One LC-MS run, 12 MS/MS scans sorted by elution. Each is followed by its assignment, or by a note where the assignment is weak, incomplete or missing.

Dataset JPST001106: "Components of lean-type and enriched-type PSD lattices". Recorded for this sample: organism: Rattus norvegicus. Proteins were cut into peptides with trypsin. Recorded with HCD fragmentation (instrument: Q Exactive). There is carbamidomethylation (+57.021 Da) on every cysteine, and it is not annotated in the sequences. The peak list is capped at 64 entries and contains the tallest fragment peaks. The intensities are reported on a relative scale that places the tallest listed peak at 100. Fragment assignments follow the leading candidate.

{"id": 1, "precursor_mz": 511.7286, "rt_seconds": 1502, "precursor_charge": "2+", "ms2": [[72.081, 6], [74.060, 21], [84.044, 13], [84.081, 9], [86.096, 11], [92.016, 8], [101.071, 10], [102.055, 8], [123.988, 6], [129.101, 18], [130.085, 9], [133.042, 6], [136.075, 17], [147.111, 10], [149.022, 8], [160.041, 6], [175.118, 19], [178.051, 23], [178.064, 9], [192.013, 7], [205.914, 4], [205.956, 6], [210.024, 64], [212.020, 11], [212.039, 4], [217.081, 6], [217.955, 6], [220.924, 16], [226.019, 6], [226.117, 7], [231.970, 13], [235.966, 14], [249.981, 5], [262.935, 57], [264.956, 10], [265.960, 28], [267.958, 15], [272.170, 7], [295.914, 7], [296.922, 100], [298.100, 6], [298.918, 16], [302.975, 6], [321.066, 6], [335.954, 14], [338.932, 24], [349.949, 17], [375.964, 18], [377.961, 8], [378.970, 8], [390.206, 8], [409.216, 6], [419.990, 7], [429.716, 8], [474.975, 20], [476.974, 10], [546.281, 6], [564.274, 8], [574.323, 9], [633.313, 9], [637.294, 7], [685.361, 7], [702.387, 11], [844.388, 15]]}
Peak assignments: 175.118: y1 +R, 390.206: y3 +SQ, 574.323: y5 +AL, 702.387: y6 +Q, 321.066: b2 +CC, 685.361: y6-NH3, 133.042: a1, 84.044: Q-NH3 immonium, 86.096: L/I immonium, 101.071: Q immonium
Proposed peptide: CCQALSQR
Probability: 90%
Modified residues: only the fixed ones
Share of listed intensity explained: 12%
Cleavages seen: 4 of 7

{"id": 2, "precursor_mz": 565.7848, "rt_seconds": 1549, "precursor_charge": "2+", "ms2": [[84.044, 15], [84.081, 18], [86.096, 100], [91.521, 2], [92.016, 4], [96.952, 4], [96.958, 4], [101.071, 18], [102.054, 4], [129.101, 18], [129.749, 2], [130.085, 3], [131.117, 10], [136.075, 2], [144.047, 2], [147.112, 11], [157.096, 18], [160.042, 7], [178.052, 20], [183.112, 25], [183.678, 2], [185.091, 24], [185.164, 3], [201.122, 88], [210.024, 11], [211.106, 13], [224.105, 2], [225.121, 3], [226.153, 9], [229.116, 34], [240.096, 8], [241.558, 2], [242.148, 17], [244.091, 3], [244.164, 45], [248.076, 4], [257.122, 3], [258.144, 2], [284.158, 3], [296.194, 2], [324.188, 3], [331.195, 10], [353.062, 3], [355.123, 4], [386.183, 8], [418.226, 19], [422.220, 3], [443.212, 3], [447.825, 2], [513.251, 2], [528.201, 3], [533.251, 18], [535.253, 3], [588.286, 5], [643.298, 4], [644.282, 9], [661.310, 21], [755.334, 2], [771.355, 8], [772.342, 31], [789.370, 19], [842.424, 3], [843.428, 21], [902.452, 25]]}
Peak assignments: 147.112: y1 +K, 244.164: y2 +P, 331.195: y3 +S, 418.226: y4 +S, 533.251: y5 +D, 661.310: y6 +Q, 789.370: y7 +Q, 902.452: y8 +I, 229.116: b2 +EV, 129.101: y1-H2O, 130.085: y1-NH3, 226.153: y2-H2O, 643.298: y6-H2O, 644.282: y6-NH3, 771.355: y7-H2O, 772.342: y7-NH3, 386.183: y7-H2O^2, 443.212: y8-NH3^2, 211.106: b2-H2O, 324.188: b3-H2O, 102.054: a1, 201.122: a2, 157.096: internal-SP-CO, 185.091: internal-SP, 242.148: internal-IQ, 244.091: internal-QD, 257.122: internal-QQ, 84.044: E-H2O immonium, 84.081: K-NH3 immonium, 86.096: L/I immonium, 101.071: Q immonium
Proposed peptide: EVIQQDSSPK
Probability: 99%
Modified residues: none
Share of listed intensity explained: 78%
Cleavages seen: 8 of 9

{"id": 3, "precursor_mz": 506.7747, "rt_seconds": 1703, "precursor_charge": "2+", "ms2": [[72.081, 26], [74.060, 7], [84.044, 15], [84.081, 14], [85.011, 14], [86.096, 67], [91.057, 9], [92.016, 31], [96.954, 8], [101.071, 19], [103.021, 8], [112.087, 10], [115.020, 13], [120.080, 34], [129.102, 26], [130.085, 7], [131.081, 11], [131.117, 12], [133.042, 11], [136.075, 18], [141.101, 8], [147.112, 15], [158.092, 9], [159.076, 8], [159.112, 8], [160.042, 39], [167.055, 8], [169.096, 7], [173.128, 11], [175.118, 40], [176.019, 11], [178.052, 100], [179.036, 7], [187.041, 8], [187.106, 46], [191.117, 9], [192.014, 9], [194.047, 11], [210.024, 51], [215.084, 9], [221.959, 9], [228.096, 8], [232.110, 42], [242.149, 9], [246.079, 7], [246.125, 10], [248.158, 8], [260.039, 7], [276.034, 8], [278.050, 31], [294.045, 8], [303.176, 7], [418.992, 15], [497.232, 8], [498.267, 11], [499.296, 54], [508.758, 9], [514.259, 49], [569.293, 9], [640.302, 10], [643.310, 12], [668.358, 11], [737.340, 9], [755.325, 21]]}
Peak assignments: 175.118: y1 +R, 303.176: y2 +Q, 499.296: y4 +PV, 514.259: b4, 158.092: y1-NH3, 497.232: b4-NH3, 498.267: prec-NH3^2, 72.081: V immonium, 84.044: E-H2O immonium, 86.096: L/I immonium, 101.071: Q immonium, 112.087: R-NH3 immonium
Proposed peptide: RLEDPVQR
Probability: 90%
Modified residues: none
Share of listed intensity explained: 27%
Cleavages seen: 3 of 7

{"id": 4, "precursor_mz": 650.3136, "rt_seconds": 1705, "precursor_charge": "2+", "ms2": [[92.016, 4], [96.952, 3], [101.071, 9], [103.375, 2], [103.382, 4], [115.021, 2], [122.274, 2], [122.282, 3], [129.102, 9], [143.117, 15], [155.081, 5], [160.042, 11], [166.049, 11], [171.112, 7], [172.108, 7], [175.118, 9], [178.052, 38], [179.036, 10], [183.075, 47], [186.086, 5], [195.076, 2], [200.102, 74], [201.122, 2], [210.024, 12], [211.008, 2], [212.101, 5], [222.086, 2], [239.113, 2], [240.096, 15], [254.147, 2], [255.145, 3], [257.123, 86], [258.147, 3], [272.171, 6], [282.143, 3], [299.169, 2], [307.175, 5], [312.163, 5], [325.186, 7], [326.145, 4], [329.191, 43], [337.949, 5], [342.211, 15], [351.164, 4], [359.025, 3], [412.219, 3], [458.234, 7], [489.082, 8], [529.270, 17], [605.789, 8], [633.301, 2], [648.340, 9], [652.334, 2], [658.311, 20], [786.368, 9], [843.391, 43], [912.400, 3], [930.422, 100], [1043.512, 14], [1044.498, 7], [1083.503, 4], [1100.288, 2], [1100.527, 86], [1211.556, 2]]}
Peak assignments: 175.118: y1 +R, 272.171: y2 +P, 329.191: y3 +G, 458.234: y4 +E, 529.270: y5 +A, 658.311: y6 +E, 786.368: y7 +Q, 843.391: y8 +G, 930.422: y9 +S, 1043.512: y10 +L, 1100.527: y11 +G, 200.102: b2 +AQ, 257.123: b3 +G, 255.145: y2-NH3, 312.163: y3-NH3, 1083.503: y11-NH3, 1211.556: y12-NH3, 605.789: y12-H2O^2, 183.075: b2-NH3, 239.113: b3-H2O, 240.096: b3-NH3, 172.108: a2, 143.117: internal-GL-CO, 155.081: internal-GP, 171.112: internal-GL, 186.086: internal-QG, 201.122: internal-LS, 299.169: internal-QGL, 101.071: Q immonium
Proposed peptide: AQGLSGQEAEGPR
Probability: 99%
Modified residues: none
Share of listed intensity explained: 76%
Cleavages seen: 11 of 12

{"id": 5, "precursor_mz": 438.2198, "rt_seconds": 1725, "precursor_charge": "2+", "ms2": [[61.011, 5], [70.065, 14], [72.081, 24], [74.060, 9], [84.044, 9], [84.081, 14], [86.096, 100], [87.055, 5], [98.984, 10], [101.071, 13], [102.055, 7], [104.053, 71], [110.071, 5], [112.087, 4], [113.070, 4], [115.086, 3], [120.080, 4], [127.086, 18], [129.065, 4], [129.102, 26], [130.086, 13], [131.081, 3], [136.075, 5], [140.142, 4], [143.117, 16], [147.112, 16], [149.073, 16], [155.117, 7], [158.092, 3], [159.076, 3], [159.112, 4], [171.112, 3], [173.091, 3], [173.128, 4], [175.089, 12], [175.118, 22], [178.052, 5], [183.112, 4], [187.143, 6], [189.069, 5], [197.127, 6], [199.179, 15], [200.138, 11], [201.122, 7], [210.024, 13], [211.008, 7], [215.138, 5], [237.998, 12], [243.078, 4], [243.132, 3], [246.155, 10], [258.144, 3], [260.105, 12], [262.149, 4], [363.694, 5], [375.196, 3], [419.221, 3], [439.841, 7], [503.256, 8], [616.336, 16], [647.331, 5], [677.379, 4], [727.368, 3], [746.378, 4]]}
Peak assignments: 175.118: y1 +R, 246.155: y2 +A, 375.196: y3 +E, 503.256: y4 +Q, 616.336: y5 +L, 260.105: b2 +MQ, 158.092: y1-NH3, 727.368: y6-NH3, 363.694: y6-H2O^2, 243.078: b2-NH3, 84.044: E-H2O immonium, 86.096: L/I immonium, 101.071: Q immonium, 102.055: E immonium, 104.053: M immonium, 112.087: R-NH3 immonium
Proposed peptide: MQLQEAR
Probability: 99%
Modified residues: none
Share of listed intensity explained: 43%
Cleavages seen: 5 of 6

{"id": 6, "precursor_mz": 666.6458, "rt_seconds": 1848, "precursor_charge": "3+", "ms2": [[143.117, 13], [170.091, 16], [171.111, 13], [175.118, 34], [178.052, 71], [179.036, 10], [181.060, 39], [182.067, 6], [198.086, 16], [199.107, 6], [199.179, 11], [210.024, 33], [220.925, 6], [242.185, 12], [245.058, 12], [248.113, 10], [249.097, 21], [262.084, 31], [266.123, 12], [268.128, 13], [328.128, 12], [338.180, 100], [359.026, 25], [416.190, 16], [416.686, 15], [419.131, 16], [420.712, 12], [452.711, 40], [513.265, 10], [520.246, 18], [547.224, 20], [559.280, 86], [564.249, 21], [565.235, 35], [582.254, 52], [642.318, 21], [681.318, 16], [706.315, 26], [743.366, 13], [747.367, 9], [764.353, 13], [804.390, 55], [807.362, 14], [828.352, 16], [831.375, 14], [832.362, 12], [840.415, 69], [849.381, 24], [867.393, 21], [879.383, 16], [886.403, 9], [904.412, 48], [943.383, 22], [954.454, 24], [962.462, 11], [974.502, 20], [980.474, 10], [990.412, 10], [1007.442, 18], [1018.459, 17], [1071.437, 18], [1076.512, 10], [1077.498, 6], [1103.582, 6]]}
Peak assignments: 175.118: y1 +R, 559.280: y5, 706.315: y6 +M(+15.99), 807.362: y7 +T, 904.412: y8 +P, 452.711: y8^2, 1018.459: y9 +N, 266.123: b2 +QH, 582.254: b5 +SQT, 867.393: b8 +PST, 980.474: b9 +L, 642.318: y6-CH4SO, 743.366: y7-CH4SO, 840.415: y8-CH4SO, 886.403: y8-H2O, 420.712: y8-CH4SO^2, 954.454: y9-CH4SO, 248.113: b2-H2O, 249.097: b2-NH3, 564.249: b5-H2O, 565.235: b5-NH3, 849.381: b8-H2O, 962.462: b9-H2O, 1076.512: b10-H2O, 1077.498: b10-NH3, 513.265: internal-PSTLN
Proposed peptide: QHSQTPSTLNPTM(+15.99)PASER
Probability: 99%
Modified residues: oxidation on M13
Share of listed intensity explained: 46%
Cleavages seen: 9 of 17
Another precursor seems to contribute: NM(+15.99)QDM(+15.99)VEDYR, charge 2, m/z 666.76; its peaks: 262.084: b2, 338.180: y2, 681.318: y5, 828.352: y6, 943.383: y7, 1071.437: y8

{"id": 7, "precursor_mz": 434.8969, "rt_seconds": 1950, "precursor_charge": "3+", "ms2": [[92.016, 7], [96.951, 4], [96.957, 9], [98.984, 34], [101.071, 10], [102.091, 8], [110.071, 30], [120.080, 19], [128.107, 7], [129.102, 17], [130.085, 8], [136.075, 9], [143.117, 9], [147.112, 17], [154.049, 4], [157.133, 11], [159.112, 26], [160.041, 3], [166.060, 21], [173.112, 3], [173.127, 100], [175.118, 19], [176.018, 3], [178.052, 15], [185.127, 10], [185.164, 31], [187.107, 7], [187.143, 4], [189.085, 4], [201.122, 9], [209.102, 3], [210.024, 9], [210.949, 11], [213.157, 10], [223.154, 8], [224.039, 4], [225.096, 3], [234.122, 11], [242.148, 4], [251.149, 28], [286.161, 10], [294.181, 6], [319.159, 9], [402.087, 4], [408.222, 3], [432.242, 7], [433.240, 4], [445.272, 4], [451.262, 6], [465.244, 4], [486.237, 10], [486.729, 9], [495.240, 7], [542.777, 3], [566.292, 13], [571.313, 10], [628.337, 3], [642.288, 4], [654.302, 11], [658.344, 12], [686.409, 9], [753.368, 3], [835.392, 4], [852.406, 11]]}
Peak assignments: 147.112: y1 +K, 294.181: y2 +F, 408.222: y3 +N, 465.244: y4 +G, 566.292: y5 +T, 852.406: y8 +SAQ, 495.240: y9^2 +H, 201.122: b2 +SI, 451.262: b4 +IH, 129.102: y1-H2O, 130.085: y1-NH3, 835.392: y8-NH3, 486.237: y9-H2O^2, 486.729: y9-NH3^2, 542.777: y10-H2O^2, 173.127: a2, 101.071: Q immonium, 110.071: H immonium, 120.080: F immonium
Proposed peptide: SIIHSAQTGNFK
Probability: 99%
Modified residues: none
Share of listed intensity explained: 40%
Cleavages seen: 8 of 11

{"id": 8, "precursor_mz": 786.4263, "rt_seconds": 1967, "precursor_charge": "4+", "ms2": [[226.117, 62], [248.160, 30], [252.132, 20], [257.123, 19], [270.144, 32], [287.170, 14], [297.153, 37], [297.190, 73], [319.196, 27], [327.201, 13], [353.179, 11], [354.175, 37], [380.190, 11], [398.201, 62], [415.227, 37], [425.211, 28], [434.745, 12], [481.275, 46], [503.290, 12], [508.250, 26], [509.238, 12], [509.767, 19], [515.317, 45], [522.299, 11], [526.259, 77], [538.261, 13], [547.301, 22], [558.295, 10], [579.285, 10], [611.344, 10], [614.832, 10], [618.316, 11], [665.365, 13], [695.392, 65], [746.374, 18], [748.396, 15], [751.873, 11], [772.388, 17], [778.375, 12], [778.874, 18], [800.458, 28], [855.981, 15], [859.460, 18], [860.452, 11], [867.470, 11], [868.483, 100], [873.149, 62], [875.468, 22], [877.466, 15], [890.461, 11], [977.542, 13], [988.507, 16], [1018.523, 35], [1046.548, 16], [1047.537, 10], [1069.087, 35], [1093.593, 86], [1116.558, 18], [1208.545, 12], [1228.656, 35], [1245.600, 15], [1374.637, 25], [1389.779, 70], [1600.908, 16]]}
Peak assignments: 248.160: y2 +TK, 319.196: y3 +A, 515.317: y5 +PV, 868.483: y8 +PQQ, 434.745: y8^2, 1093.593: y10 +PQ, 547.301: y10^2, 611.344: y11^2 +K, 1389.779: y13 +PA, 695.392: y13^2, 800.458: y15^2 +PI, 1069.087: y20^2, 873.149: y25^3, 270.144: b3 +TPA, 398.201: b4 +Q, 526.259: b5 +Q, 772.388: b15^2, 877.466: b17^2 +PI, 855.981: y16-NH3^2, 252.132: b3-H2O, 380.190: b4-H2O, 508.250: b5-H2O, 988.507: b10-H2O, 226.117: internal-QP, 257.123: internal-QQ, 297.153: internal-PAQ, 297.190: internal-PAK, 327.201: internal-PTK, 353.179: internal-PGPT, 354.175: internal-QQP, 425.211: internal-PAQQ, 481.275: internal-PGPTK, 522.299: internal-PAKPQ, 538.261: internal-PSPQQ, 579.285: internal-PQPQQ
Proposed peptide: TPAQQPGPTKPSPQQPIPAKPQPQQPVATK
Probability: 90%
Modified residues: none
Share of listed intensity explained: 72%
Cleavages seen: 12 of 29

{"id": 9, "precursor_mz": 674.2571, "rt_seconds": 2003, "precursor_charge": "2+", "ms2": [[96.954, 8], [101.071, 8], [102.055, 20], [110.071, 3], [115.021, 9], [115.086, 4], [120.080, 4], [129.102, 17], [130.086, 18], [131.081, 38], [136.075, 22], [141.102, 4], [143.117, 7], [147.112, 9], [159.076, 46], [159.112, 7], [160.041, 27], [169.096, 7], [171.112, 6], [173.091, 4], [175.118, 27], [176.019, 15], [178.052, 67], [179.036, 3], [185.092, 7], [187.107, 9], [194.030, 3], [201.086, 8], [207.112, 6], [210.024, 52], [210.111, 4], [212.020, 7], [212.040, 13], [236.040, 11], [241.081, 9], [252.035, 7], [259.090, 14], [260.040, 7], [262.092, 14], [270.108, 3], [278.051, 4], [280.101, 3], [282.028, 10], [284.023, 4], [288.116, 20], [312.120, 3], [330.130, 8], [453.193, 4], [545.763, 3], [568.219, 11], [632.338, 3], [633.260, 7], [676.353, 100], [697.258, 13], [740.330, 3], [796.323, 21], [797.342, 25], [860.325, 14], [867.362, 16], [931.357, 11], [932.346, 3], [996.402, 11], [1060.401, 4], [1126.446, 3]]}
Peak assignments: 175.118: y1 +R, 453.193: y3 +M(+15.99)M, 568.219: y4 +D, 697.258: y5 +E, 860.325: y6 +Y, 931.357: y7 +A, 1060.401: y8 +E, 159.076: b2 +SA, 288.116: b3 +E, 633.260: y5-CH4SO, 796.323: y6-CH4SO, 867.362: y7-CH4SO, 996.402: y8-CH4SO, 270.108: b3-H2O, 131.081: a2, 312.120: internal-AEE-H2O, 330.130: internal-AEE, 102.055: E immonium, 136.075: Y immonium
Proposed peptide: SAEEAYEDM(+15.99)MR
Probability: 55%
Also possible: SAEEAYEDMM(+15.99)R 45%
The fragments leave the site open.

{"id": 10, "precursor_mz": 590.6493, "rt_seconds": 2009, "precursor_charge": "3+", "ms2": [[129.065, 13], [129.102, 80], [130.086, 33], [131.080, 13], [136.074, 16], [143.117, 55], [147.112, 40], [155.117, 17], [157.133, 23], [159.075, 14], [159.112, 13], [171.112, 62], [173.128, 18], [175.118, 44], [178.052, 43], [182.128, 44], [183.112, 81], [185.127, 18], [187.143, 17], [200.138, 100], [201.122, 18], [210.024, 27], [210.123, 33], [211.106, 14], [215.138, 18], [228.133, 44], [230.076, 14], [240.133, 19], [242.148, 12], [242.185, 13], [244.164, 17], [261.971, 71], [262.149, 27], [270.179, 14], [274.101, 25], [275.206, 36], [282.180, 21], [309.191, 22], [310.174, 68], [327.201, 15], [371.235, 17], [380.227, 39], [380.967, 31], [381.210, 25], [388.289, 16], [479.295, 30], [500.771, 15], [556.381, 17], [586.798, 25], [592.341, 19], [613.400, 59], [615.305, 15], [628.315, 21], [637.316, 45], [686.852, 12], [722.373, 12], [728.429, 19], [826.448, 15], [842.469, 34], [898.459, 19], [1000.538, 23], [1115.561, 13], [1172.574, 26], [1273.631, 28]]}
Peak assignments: 147.112: y1 +K, 275.206: y2 +K, 388.289: y3 +L, 556.381: y5 +PA, 613.400: y6 +G, 728.429: y7 +D, 842.469: y8 +N, 1000.538: y10 +GT, 500.771: y10^2, 1115.561: y11 +D, 1172.574: y12 +G, 586.798: y12^2, 1273.631: y13 +T, 637.316: y13^2, 686.852: y14^2 +V, 722.373: y15^2 +A, 228.133: b2 +QV, 327.201: b3 +V, 129.102: y1-H2O, 130.086: y1-NH3, 270.179: y5-NH3^2, 628.315: y13-H2O^2, 210.123: b2-H2O, 211.106: b2-NH3, 309.191: b3-H2O, 310.174: b3-NH3, 380.227: b4-H2O, 381.210: b4-NH3, 479.295: b5-H2O, 200.138: a2, 131.080: internal-TG-CO, 143.117: internal-VA-CO, 157.133: internal-AL-CO, 159.075: internal-TG, 171.112: internal-VA, 173.128: internal-VT-CO, 183.112: internal-VT-H2O, 185.127: internal-AL, 201.122: internal-VT, 230.076: internal-ND, 242.185: internal-LK, 274.101: internal-TGD, 282.180: internal-PAL
Proposed peptide: QVVAVTGDGTNDGPALKK
Probability: 99%
Modified residues: none
Share of listed intensity explained: 72%
Cleavages seen: 14 of 17

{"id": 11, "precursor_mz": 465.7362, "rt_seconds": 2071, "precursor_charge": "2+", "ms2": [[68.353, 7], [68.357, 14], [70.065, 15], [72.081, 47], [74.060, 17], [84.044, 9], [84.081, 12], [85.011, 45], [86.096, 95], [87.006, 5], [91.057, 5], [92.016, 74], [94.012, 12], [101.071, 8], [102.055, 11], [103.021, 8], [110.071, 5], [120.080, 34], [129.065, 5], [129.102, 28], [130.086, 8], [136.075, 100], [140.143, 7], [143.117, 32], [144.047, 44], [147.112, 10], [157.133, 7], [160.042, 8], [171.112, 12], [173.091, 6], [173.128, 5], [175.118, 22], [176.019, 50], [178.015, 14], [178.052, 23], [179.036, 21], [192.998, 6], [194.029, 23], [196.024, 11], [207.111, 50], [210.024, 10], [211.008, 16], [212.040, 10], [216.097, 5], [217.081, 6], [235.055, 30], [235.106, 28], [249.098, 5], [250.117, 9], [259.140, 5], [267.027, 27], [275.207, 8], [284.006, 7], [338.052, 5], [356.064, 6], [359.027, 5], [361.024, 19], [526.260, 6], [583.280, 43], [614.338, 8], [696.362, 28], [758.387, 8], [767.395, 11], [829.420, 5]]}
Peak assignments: 175.118: y1 +R, 526.260: y4 +SYT, 583.280: y5 +G, 696.362: y6 +I, 767.395: y7 +A, 235.106: b2 +YA, 259.140: y2-NH3, 207.111: a2, 74.060: T immonium, 86.096: L/I immonium, 136.075: Y immonium
Proposed peptide: YAIGSYTR
Probability: 99%
Modified residues: none
Share of listed intensity explained: 33%
Cleavages seen: 5 of 7

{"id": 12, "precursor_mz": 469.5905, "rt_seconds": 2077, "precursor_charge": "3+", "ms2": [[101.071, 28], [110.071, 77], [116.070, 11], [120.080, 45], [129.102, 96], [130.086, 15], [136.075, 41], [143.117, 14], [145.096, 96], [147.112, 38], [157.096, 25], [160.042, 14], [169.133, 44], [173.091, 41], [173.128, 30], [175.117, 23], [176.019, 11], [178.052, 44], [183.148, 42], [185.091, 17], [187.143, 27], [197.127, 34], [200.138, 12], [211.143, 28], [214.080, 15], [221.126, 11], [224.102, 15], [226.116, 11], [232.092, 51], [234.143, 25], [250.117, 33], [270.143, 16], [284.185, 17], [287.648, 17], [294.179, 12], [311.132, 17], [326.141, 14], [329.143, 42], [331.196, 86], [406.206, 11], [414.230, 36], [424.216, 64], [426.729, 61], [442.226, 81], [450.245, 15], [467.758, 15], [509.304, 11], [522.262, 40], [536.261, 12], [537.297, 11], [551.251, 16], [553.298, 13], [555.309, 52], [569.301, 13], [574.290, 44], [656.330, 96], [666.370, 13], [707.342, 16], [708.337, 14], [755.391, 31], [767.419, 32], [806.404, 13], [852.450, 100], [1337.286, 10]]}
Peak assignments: 147.112: y1 +K, 234.143: y2 +S, 331.196: y3 +P, 569.301: y5 +TH, 656.330: y6 +S, 755.391: y7 +V, 852.450: y8 +P, 426.729: y8^2, 211.143: b2 +LP, 442.226: b5 +SGS, 555.309: b6 +L, 129.102: y1-H2O, 130.086: y1-NH3, 157.096: y3-H2O^2, 450.245: y4-H2O, 226.116: y4-NH3^2, 424.216: b5-H2O, 537.297: b6-H2O, 183.148: a2, 414.230: a5, 169.133: internal-PV-CO, 185.091: internal-PS, 197.127: internal-PV, 214.080: internal-SGS-H2O, 232.092: internal-SGS, 326.141: internal-STH, 329.143: internal-PSGS, 522.262: internal-PVSTH, 110.071: H immonium
Proposed peptide: LPSGSLPVSTHPSK
Probability: 99%
Modified residues: none
Share of listed intensity explained: 61%
Cleavages seen: 9 of 13